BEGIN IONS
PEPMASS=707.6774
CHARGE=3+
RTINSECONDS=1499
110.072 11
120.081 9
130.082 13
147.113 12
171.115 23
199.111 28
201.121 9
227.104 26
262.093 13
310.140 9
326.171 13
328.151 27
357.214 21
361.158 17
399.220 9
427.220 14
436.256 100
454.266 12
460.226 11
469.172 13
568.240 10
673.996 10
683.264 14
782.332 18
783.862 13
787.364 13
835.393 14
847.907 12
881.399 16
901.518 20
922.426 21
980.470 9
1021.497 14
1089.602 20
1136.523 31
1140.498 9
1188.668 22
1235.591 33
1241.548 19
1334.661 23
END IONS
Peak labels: [(147.113, "y1"), (357.214, "y3"), (454.266, "y4"), (835.393, "y7"), (922.426, "y8"), (1021.497, "y9"), (1136.523, "y10"), (1235.591, "y11"), (1334.661, "y12"), (847.907, "y15++"), (673.996, "y18+++"), (328.151, "b3"), (427.220, "b4"), (787.364, "b7"), (436.256, "y4-H2O"), (310.140, "b3-H2O"), (171.115, "a2"), (227.104, "int. PE"), (326.171, "int. PEV"), (460.226, "int. VTC(+57.02)V"), (469.172, "int. SHED"), (110.072, "Imm-H")]
Rank 1: TPEVTC(+57.02)VVVDVSHEDPE(-18.01)VK
Confidence in the match: highly likely
Modifications: carbamidomethylation on C6 and dehydration on E17
Monoisotopic mass: 2120.0096 Da
Error: +0.4 ppm
Matched intensity: 63%
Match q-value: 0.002
Observed mass: 2120.010 Da
Residues whose order the peaks leave open: P2-E3, T5-V7, H13-D15, E17-V18

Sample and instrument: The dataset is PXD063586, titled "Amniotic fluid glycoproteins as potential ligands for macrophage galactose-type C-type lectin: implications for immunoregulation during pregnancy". The origin of the sample is Homo sapiens. The sample: material: amniotic fluid. The peptides result from digestion with trypsin. What were the spectra measured on? Orbitrap Exploris 480.